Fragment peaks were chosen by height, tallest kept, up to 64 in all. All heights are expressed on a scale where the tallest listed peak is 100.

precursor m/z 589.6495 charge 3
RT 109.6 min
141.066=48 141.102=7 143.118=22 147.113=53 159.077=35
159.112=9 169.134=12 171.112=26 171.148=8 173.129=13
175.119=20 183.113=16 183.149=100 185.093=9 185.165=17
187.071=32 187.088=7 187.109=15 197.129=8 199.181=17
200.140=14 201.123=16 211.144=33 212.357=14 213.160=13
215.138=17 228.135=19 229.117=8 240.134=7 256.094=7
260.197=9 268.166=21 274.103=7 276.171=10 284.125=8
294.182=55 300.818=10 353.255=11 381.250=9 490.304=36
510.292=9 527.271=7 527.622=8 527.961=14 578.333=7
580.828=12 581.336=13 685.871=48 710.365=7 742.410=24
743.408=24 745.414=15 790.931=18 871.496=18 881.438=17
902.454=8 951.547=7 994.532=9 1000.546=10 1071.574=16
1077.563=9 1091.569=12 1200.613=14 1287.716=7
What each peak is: y1 +K (147.113), y2 +F (294.182), y3^2+ +V (197.129), y4 +P (490.304), y7 +D(-h2o)GV (743.408), y8 +K (871.496), y9 +E (1000.546), y10 +A (1071.574), y11 +E (1200.613), y13^2+ +GL (685.871), y14^2+ +L (742.410), y15^2+ +P (790.931), b2 +AD (187.071), b3 +P (284.125), y2-H2O (276.171), a2 (159.077), int PLG (268.166), int PLGL (381.250), int PLGLE (510.292)
Potential peptides:
- ADPLGLEAEKD(-h2o)GVPVFK (prob. 85%)
Formula: C81H127N19O25
Precursor error: +0.9 ppm
Order not fixed by the main ion series: A1-D2, G5-L6, D11-V13

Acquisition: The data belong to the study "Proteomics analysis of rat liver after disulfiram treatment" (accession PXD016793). Species of origin: Rattus norvegicus. Liver homogenized in sodium deoxycholate buffer, reduced/alkylated (TCEP, chloroacetamide), trypsin digested, SDB-RPS StageTip cleanup; nanoLC C18 120 min gradient, Q Exactive HF-X DDA top20 HCD positive mode; MaxQuant LFQ. Sample conditions: strain: Sprague-Dawley; material: liver; treatment: none (standard diet alone); dose: 0 mg/kg body weight; medium: standard diet; time: 12 weeks. Protease for the digest: trypsin. Spectra were acquired by HCD fragmentation.